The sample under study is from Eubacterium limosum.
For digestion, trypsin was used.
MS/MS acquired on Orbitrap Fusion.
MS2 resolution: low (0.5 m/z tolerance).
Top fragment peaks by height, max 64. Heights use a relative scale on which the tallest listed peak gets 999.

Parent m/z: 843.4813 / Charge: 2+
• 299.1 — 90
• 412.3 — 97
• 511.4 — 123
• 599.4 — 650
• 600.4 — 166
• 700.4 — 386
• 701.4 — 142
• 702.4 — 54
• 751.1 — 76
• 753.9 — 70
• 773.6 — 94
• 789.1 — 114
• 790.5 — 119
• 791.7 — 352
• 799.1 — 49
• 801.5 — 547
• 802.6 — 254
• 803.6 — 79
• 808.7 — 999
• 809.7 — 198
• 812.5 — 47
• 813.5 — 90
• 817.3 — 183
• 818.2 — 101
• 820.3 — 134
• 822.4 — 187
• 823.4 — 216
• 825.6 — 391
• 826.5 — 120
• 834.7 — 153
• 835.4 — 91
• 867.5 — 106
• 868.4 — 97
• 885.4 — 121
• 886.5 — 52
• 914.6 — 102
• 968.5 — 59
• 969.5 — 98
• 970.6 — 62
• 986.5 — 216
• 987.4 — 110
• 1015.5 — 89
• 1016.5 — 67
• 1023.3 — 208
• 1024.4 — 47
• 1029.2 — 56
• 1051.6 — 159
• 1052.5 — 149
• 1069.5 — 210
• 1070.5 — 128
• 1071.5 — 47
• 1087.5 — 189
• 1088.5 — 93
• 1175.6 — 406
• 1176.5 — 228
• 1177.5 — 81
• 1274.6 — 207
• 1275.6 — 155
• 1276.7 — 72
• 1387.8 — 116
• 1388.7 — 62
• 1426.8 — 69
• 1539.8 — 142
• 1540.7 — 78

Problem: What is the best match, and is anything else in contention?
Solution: NALLVC(cam)TITTPELLK - very strong, 99%

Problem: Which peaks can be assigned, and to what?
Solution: b3+ at 299.1 | b4+ at 412.3 | b5+ at 511.4 | y5+ at 599.4 | y5+ 13C at 600.4 | y6+ at 700.4 | y6+ 13C at 701.4 | y13++ at 751.1 | y7+ at 801.5 | y7+ 13C at 802.6 | precursor-H2O++ at 834.7 | b8-H2O+ at 867.5 | b8+ at 885.4 | b8+ 13C at 886.5 | y8+ at 914.6 | b9-H2O+ at 968.5 | b9-NH3+ at 969.5 | b9-NH3+ 13C at 970.6 | b9+ at 986.5 | b9+ 13C at 987.4 | y9+ at 1015.5 | y9+ 13C at 1016.5 | b10-H2O+ at 1069.5 | b10+ at 1087.5 | b10+ 13C at 1088.5 | y10+ at 1175.6 | y10+ 13C at 1176.5 | y11+ at 1274.6 | y11+ 13C at 1275.6 | y12+ at 1387.8 | y12+ 13C at 1388.7 | b13+ at 1426.8 | b14+ at 1539.8 | b14+ 13C at 1540.7

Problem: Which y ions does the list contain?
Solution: y5, y6, y7, y8, y9, y10, y11, y12 and y13.

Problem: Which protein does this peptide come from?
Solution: Putative pyruvate, phosphate dikinase regulatory protein (yqfL, A0A6N3G5Z9), residues 64 to 78; number of other genes with the same peptide: 1.